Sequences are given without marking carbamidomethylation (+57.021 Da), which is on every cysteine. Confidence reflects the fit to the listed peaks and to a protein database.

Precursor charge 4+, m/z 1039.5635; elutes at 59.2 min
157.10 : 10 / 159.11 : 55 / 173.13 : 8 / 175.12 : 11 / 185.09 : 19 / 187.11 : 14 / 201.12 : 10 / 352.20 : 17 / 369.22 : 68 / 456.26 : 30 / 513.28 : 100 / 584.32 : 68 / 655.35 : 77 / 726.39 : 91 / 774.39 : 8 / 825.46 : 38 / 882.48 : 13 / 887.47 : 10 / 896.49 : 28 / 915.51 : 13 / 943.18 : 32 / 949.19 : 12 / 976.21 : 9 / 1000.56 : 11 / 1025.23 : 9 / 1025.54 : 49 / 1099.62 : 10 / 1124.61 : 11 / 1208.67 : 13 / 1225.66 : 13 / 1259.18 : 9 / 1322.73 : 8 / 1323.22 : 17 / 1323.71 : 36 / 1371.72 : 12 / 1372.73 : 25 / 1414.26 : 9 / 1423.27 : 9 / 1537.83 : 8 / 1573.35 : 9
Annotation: internal PS-CO (157.10), a2+ (159.11), internal VT-CO (173.13), y1+ (175.12), internal PS (185.09), b2+ (187.11), internal VT (201.12), y3-NH3+ (352.20), y3+ (369.22), y4+ (456.26), y5+ (513.28), y6+ (584.32), y7+ (655.35), y8+ (726.39), y9+ (825.46), y10+ (896.49), y11+ (1025.54), y12+ (1124.61), y13+ (1225.66), y38+++ (1323.71), y27++ (1371.72)
Ranking:
* SVPSPMTFLLLVKGQQADLARYSVTQVTVEAVAAAGSPPR, probability 90%
Modified residues: none; Elemental formula: C185H304N50O56S; Calculated mass: 4154.2198 Da; Error: +1.2 ppm; Explained intensity: 77%; Cleavages seen: 14 of 39; Source protein: Cadherin-related family member 5 (CDHR5, Q9HBB8); Organism: Homo sapiens; Observed mass: 4154.225 Da; Residues whose order the peaks leave open: S1-V2, P3-K13, G14-V27

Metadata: Taxon: Homo sapiens. The peptides result from digestion with trypsin. For these spectra the fragmentation method was HCD.